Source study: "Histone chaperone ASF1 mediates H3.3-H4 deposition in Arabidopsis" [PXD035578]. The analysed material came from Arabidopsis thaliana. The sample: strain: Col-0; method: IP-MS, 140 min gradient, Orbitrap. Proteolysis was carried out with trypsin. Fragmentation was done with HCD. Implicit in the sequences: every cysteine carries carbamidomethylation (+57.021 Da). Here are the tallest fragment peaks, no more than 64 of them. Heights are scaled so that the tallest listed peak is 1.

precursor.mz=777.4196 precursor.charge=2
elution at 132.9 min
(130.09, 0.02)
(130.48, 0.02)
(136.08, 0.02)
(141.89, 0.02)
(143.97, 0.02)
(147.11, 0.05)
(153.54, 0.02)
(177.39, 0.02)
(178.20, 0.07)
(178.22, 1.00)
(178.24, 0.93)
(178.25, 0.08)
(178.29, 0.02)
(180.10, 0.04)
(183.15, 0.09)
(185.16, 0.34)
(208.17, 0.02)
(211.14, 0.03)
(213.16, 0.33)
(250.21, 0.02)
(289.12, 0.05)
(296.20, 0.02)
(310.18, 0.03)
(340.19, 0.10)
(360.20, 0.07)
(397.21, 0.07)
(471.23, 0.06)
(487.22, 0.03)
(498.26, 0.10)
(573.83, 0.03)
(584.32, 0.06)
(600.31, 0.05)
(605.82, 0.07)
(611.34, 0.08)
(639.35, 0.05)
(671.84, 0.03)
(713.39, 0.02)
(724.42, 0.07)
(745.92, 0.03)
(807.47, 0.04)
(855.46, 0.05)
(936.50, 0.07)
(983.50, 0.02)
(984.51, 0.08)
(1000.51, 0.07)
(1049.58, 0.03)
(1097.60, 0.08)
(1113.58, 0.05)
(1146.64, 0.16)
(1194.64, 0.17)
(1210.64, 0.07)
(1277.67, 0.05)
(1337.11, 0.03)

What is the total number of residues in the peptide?
Residues: 13.

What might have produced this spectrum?
VIM[+15.9949]PLEMILTSYK
Certainty: high, 98%

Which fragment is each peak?
- 185.16: a2
- 213.16: b2
- 1194.64: y10
- 340.19: PLE internal
- 498.26: y4
- 984.51: y8
- 611.34: y5
- 1097.60: y9
- 724.42: y6
- 360.20: b3
- 397.21: y3
- 471.23: PLEM internal
- 1277.67: y11-64
- 147.11: y1
- 855.46: y7
- 310.18: y2
- 487.22: M[+15.9949]PLE internal
- 296.20: b3-64
- 136.08: imm. Y
- 130.09: y1-17